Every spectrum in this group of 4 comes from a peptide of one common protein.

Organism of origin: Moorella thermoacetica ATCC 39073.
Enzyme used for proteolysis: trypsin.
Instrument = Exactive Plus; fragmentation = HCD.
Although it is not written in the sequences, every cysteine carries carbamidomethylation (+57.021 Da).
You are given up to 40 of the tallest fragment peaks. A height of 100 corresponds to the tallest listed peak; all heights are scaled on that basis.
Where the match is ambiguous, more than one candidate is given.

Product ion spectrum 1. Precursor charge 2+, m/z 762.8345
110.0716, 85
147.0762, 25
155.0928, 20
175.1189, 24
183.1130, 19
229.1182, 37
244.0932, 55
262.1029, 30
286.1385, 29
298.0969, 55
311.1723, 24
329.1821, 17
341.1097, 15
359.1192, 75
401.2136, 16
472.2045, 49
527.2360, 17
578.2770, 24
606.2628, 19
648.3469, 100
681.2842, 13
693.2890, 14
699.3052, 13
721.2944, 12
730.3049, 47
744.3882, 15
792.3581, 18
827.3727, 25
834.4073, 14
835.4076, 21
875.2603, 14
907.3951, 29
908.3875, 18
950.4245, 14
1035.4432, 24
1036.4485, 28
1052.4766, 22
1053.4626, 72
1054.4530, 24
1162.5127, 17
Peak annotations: y1 147.0762; y2 262.1029; y6 699.3052; y8 827.3727; y10 1053.4626; y10²⁺ 527.2360; b2 229.1182; b3 286.1385; b5 472.2045; y2-H2O 244.0932; y10-H2O 1035.4432; int. DGAD 359.1192; int. PEGANH 606.2628; imm. H 110.0716; y10-H2O isotope 1036.4485
Ranking:
#1 LDGADPEGANHSVDQ, near certain

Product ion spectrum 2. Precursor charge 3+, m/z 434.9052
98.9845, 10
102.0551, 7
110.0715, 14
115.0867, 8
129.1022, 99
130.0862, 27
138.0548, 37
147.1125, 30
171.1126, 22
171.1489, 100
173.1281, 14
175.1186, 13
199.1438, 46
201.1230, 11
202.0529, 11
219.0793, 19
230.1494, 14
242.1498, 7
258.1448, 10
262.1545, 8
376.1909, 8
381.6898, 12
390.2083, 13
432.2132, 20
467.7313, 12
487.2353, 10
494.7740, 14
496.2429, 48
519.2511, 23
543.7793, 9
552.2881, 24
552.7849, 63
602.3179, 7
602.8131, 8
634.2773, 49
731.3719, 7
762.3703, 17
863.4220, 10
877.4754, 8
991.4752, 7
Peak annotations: y1 175.1186; y4 390.2083; y5 519.2511; y6 634.2773; y7 762.3703; y7²⁺ 381.6898; y8 863.4220; y8²⁺ 432.2132; y9²⁺ 467.7313; y10 991.4752; y10²⁺ 496.2429; y11²⁺ 552.7849; y12²⁺ 602.3179; b2 199.1438; y10-H2O²⁺ 487.2353; y11-H2O²⁺ 543.7793; a2 171.1489; int. LG 171.1126; int. TK 230.1494; int. LGA 242.1498
Ranking:
#1 VVLGATKDQ(+0.98)GGTR, near certain

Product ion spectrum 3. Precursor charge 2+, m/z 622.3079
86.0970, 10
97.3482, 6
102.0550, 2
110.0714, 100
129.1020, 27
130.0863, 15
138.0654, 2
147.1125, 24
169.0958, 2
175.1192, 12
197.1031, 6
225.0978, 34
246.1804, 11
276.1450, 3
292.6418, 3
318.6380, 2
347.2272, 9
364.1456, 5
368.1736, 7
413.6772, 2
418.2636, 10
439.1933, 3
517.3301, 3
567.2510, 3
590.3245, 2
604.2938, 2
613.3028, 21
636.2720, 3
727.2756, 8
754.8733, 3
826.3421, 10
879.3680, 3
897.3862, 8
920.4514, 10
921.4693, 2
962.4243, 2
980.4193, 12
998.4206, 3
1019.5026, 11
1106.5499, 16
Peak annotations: y1 147.1125; y2 246.1804; y3 347.2272; y4 418.2636; y5 517.3301; y8 920.4514; y9 1019.5026; y10 1106.5499; b2 225.0978; b4 439.1933; b5 567.2510; b6 727.2756; b6²⁺ 364.1456; b7 826.3421; b7²⁺ 413.6772; b8 897.3862; b9 998.4206; y1-H2O 129.1020; y1-NH3 130.0863; b8-H2O 879.3680; b9-H2O 980.4193; a2 197.1031; precursor-H2O²⁺ 613.3028; imm. H 110.0714
Ranking:
#1 HSVDQCVATVK, near certain

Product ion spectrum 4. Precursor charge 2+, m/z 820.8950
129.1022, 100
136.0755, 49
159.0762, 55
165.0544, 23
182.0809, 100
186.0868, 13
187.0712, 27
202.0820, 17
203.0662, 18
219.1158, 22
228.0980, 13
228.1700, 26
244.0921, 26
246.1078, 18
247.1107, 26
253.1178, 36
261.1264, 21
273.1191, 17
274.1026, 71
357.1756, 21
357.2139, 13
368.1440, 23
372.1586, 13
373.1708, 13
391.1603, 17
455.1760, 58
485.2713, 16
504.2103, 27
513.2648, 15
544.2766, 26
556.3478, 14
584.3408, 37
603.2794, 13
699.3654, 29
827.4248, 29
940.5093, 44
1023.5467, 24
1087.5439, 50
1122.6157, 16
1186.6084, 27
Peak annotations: y1 182.0809; y2 253.1178; y3 368.1440; y4 455.1760; b2 228.1700; b3 357.2139; b5 584.3408; b6 699.3654; b7 827.4248; b8 940.5093; b9 1087.5439; b9²⁺ 544.2766; b10 1186.6084; b9-CH4SO 1023.5467; b10-CH4SO 1122.6157; a5 556.3478; int. N(+0.98)A-CO 159.0762; int. N(+0.98)A 187.0712; int. SN(+0.98) 203.0662; int. M(+15.99)V-CO 219.1158; int. EN 244.0921; int. M(+15.99)V 247.1107; int. LM(+15.99) 261.1264; int. SN(+0.98)A 274.1026; int. ENI 357.1756; int. VSN(+0.98)A 373.1708; int. KENI 485.2713; int. DQLM(+15.99) 504.2103; imm. Y 136.0755
Ranking:
#1 VKENIDQLM(+15.99)VSN(+0.98)AY, near certain

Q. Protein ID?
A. Corrinoid/iron-sulfur protein small subunit (acsD, Q07341).

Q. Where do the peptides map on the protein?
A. VVLGATKDQGGTR (17-29), LDGADPEGANHSVDQ (102-116), HSVDQCVATVK (112-122), VKENIDQLMVSNAY (310-323).

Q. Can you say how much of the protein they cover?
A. A total of 48 of 323 residues (15%).